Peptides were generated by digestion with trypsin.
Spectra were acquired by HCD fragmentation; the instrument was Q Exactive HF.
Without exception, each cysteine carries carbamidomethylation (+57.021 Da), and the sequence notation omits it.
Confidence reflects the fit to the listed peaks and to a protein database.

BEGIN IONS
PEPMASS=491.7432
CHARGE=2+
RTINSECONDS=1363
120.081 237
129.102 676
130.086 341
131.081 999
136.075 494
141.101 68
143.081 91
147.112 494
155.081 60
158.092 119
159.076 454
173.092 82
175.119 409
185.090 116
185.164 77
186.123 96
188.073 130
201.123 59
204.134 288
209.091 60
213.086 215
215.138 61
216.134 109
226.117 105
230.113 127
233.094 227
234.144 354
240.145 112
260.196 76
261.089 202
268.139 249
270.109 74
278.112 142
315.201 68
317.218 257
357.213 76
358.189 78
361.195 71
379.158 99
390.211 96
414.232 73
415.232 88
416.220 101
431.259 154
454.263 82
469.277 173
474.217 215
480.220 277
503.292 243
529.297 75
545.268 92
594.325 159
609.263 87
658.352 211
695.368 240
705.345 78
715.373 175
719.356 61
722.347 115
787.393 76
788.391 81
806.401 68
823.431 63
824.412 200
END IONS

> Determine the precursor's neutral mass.
Subtract 1.00728 from the m/z and multiply the result by 2: 981.472 Da.

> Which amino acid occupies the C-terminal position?
Lysine (K).

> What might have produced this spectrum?
* SAETYNLGK (0.99)

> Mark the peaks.
129.102 is y1-H2O+ | 130.086 is y1-NH3+ | 131.081 is a2+ | 136.075 is immonium Y | 147.112 is y1+ | 159.076 is b2+ | 186.123 is y2-H2O+ | 204.134 is y2+ | 216.134 is y4++ | 270.109 is b3-H2O+ | 317.218 is y3+ | 379.158 is internal-TYN | 414.232 is y4-NH3+ | 431.259 is y4+ | 594.325 is y5+ | 695.368 is y6+ | 806.401 is y7-H2O+ | 824.412 is y7+

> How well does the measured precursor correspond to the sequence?
The computed m/z is 491.7456; the error is therefore -5.0 ppm.

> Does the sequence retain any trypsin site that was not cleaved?
No missed sites.